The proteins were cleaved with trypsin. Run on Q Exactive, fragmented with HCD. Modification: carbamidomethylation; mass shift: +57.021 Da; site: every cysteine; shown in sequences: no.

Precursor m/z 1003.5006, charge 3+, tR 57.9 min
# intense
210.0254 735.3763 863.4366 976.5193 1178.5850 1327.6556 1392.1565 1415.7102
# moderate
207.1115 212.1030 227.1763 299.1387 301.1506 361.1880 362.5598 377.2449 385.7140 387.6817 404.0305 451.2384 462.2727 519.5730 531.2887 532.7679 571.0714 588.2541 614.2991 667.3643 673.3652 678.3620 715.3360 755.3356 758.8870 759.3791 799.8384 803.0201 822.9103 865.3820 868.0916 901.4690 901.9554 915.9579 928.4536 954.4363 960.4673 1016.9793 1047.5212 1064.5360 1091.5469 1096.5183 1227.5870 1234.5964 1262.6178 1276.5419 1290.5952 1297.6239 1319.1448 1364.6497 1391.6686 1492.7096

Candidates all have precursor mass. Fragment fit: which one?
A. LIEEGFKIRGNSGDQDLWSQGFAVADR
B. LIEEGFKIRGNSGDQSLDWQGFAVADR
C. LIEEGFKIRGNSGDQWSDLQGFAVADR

C - LIEEGFKIRGNSGDQWSDLQGFAVADR. For the b and y ions, the match counts are 13 for A, 13 for B and 18 for C.

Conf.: 0.99
Peak identities:
227.1763,b2
361.1880,y3
531.2887,y5
678.3620,y6
735.3763,y7
758.8870,b14^2+
822.9103,b15^2+
863.4366,y8
915.9579,b16^2+
976.5193,y9
1016.9793,b18^2+
1064.5360,b19-18^2+
1091.5469,y10
1096.5183,y20^2+
1178.5850,y11
1262.6178,y23^2+
1364.6497,y12
1391.6686,y25^2+
1492.7096,y13